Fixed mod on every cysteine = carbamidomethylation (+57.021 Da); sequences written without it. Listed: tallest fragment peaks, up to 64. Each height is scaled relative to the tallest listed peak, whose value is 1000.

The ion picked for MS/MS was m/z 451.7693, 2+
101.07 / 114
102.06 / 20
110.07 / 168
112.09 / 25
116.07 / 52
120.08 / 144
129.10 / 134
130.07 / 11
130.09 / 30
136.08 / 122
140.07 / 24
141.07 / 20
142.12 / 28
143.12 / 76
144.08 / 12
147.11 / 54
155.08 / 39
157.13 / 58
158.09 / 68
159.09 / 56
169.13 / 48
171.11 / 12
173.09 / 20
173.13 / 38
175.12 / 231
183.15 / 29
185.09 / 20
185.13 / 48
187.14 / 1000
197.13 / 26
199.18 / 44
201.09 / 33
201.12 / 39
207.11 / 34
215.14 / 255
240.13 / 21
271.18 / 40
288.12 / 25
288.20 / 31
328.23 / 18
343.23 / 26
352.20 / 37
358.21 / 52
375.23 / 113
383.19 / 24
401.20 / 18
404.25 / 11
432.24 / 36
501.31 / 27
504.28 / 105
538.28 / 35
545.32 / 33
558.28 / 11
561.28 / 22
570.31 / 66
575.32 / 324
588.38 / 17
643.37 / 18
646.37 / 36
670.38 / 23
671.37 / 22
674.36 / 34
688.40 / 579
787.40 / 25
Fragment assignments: 175.12 = y1 +R, 288.20 = y2 +L, 375.23 = y3 +S, 504.28 = y4 +E, 575.32 = y5 +A, 688.40 = y6 +L, 215.14 = b2 +TL, 328.23 = b3 +L, 158.09 = y1-17, 271.18 = y2-17, 358.21 = y3-17, 670.38 = y6-18, 671.37 = y6-17, 197.13 = b2-18, 187.14 = a2, 157.13 = internal LA-28, 173.09 = internal AE-28, 173.13 = internal SL-28, 185.13 = internal LA, 201.09 = internal AE, 201.12 = internal SL, 288.12 = internal AES, 401.20 = internal LAES, 102.06 = Imm-E, 112.09 = Imm-R-17
Best candidate: TLLAESLR (high)
PTMs: none
Monoisotopic mass: 901.5233 Da
Precursor mass error: +0.8 ppm
Bond coverage: 6 of 7
Source protein: Non-repetitive nucleoporin (NCU04463, Q7RYE4)
Location: 911-918
Species: Neurospora crassa
Neutral mass: 901.524 Da

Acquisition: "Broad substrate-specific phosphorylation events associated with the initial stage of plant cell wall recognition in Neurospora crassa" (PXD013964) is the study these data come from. The sample is from Neurospora crassa. Recorded for this sample: strain: FGSC 2489; genotype: wild type; medium: Vogel's salts, pre-grown on 2% sucrose; treatment: glucomannodextrins; dose: 2 mM; time: 2 minute. Digestion was done with trypsin. Data were collected on Q Exactive.